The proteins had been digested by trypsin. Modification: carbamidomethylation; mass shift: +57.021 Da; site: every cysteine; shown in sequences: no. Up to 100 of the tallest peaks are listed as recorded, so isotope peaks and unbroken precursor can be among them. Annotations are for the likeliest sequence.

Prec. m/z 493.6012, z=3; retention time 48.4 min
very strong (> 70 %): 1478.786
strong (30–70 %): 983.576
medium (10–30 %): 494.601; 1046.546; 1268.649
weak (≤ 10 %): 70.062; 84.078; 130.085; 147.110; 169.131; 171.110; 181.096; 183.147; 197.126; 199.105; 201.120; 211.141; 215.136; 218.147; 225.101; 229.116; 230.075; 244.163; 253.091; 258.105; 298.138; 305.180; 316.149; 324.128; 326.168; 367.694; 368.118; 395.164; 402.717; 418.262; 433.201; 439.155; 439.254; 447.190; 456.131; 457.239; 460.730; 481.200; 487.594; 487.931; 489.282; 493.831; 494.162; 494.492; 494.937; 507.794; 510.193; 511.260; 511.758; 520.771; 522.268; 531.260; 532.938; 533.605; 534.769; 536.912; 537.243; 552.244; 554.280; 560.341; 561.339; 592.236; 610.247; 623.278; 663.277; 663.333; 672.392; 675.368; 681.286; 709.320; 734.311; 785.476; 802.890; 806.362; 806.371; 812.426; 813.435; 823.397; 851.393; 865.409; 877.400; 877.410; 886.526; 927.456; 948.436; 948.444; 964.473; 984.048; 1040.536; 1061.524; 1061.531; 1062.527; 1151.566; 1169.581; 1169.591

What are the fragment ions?
147.11 y1
218.15 y2
305.18 y3
418.26 y4
560.34 y6
675.37 y7
812.43 y8
927.46 y9
1040.54 y10
520.77 y10^2
1169.58 y11
1268.65 y12
211.14 b2
439.25 b4
402.72 b7^2
1061.52 b10
531.26 b10^2
130.09 y1-NH3
201.12 y2-NH3
1151.57 y11-H2O
522.27 b10-H2O^2
183.15 a2
487.59 precursor-H2O^3
487.93 precursor-NH3^3
1478.79 precursor
324.13 internal-HDA
326.17 internal-PVE
368.12 internal-DHD
395.16 internal-HDAA
439.16 internal-DHDA
481.20 internal-LDHD
554.28 internal-PVELD
813.44 y8+i
1062.53 b10+i

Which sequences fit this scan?
1. LPVELDHDAAISAK: secure